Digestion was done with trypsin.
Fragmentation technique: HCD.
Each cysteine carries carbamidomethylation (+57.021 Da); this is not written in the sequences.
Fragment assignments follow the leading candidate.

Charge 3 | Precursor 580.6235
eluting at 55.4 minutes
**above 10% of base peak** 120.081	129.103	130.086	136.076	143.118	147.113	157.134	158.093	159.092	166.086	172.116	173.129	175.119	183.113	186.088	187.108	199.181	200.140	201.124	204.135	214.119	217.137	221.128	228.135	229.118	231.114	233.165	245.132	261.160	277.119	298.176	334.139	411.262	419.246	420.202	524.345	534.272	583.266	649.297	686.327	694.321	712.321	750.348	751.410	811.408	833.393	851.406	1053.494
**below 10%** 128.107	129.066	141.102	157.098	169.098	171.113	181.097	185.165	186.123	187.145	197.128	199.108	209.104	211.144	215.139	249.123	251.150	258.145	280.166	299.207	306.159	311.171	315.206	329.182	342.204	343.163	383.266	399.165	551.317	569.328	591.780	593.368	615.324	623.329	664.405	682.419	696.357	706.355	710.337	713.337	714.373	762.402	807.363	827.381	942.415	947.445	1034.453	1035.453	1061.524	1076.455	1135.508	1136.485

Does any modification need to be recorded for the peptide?
No, none.

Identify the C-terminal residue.
R = arginine.

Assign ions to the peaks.
m/z 120.081: immonium F
m/z 158.093: y1-NH3
m/z 175.119: y1
m/z 214.119: internal VGG
m/z 228.135: internal GGL
m/z 233.165: a2
m/z 261.160: b2
m/z 306.159: y2
m/z 329.182: internal GGLT
m/z 419.246: y3
m/z 534.272: y4
m/z 649.297: y5
m/z 750.348: y6
m/z 833.393: y7-H2O
m/z 851.406: y7
m/z 1034.453: y9-H2O
m/z 1035.453: y9-NH3
m/z 1135.508: y10-H2O
m/z 1136.485: y10-NH3

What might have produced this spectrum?
IFVGGLTSNTTDDLMR (fairly high, 90%)